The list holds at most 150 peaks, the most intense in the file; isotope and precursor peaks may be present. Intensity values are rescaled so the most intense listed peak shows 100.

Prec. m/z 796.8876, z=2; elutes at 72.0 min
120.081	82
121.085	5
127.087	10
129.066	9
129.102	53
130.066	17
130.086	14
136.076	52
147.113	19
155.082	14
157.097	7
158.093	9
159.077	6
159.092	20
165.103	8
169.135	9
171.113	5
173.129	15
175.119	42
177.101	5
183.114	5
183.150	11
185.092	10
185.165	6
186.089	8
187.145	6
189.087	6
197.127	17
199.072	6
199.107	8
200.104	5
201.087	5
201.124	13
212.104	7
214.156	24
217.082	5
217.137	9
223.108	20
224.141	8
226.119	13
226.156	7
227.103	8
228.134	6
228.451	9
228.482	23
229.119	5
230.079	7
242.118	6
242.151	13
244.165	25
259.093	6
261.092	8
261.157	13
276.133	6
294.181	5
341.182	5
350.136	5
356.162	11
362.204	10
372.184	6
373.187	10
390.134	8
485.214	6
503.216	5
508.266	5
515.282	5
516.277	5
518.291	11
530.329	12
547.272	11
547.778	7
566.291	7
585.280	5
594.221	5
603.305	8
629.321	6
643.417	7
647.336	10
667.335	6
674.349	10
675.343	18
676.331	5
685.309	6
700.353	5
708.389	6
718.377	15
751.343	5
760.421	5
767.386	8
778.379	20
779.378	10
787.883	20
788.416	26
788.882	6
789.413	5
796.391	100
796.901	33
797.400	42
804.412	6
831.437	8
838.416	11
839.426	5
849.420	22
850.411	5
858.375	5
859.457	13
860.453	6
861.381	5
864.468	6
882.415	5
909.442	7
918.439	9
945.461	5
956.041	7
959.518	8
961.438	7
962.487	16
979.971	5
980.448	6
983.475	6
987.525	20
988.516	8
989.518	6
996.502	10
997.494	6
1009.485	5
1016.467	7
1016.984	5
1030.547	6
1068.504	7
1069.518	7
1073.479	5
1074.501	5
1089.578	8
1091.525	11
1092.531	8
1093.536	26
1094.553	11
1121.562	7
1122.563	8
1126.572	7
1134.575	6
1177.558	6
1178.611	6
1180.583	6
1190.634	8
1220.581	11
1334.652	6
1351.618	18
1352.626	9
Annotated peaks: 147.113 y1 | 261.157 y2 | 518.291 y4 | 647.336 y5 | 718.377 y6 | 849.420 y7 | 962.487 y8 | 1091.525 y9 | 1220.581 y10 | 1351.618 y11 | 242.151 b2 | 373.187 b3 | 129.102 y1-18 | 130.086 y1-17 | 372.184 y3-18 | 629.321 y5-18 | 700.353 y6-18 | 945.461 y8-17 | 1074.501 y9-17 | 224.141 b2-18 | 356.162 b3-17 | 485.214 b4-17 | 858.375 b7-17 | 214.156 a2 | 787.883 parent-18^2 | 390.134 int MEE | 503.216 int LMEE | 1092.531 y9+i | 1352.626 y11+i
Leading candidate: QLMEEIMAEKENK (0.99)
Modifications: none
Elemental formula: C66H113N17O24S2
Precursor error: +1.3 ppm
Matched intensity: 22%
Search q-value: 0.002
Source protein: Probable ATP-dependent RNA helicase DDX17 (DDX17, Q92841)
Termini: one end was not made by the enzyme

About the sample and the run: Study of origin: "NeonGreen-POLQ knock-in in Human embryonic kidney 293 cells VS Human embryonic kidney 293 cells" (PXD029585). The sample was sourced from Homo sapiens. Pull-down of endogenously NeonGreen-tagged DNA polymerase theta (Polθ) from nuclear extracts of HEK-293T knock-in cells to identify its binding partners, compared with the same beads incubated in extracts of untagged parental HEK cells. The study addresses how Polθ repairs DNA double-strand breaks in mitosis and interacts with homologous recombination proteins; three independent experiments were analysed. Sample conditions: strain: HEK-293T; material: nuclear extract; extract: mNeonGreen-Trap immunoprecipitation. enzyme=trypsin. Mass spectrometer: Orbitrap Exploris 480. Fragmentation method: HCD.